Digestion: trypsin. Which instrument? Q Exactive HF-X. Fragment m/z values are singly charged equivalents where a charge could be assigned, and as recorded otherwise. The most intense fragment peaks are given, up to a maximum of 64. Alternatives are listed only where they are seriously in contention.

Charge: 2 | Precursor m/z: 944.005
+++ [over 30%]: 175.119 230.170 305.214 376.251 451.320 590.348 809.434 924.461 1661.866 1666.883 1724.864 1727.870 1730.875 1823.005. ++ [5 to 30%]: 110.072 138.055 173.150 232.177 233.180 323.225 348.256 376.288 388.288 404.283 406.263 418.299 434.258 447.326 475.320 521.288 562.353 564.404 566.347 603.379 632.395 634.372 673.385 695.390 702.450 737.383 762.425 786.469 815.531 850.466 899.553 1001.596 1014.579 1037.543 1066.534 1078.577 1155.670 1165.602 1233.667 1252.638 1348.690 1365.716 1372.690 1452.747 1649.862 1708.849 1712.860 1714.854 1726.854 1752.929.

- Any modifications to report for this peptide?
  Yes, it is modified: a TMTpro tag on the N-terminus, oxidation on M4 and a TMTpro tag on K11.

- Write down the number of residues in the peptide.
  The peptide is 11 residues long.

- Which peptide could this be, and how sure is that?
  [+304.2071]-AVDM[+15.9949]LLDNEDK[+304.2071] (almost certain)

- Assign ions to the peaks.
  305.21 tag ion, 348.26 a1, 376.25 b1, 447.33 a2, 451.32 y1, 475.32 b2, 562.35 a3, 566.35 y2, 590.35 b3, 673.39 b4-CH4SO, 695.39 y3, 737.38 b4, 786.47 b5-CH4SO, 809.43 y4, 850.47 b5, 899.55 b6-CH4SO, 924.46 y5, 1014.58 b7-CH4SO, 1037.54 y6, 1078.58 b7, 1233.67 y8-CH4SO, 1348.69 y9-CH4SO, 1372.69 b10-CH4SO

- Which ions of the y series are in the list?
  y1, y2, y3, y4, y5 and y6.

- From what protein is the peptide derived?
  Vacuolar protein sorting-associated protein 41 homolog (VPS41, P49754), residues 567 to 577.

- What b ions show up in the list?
  b1, b2, b3, b4, b5 and b7.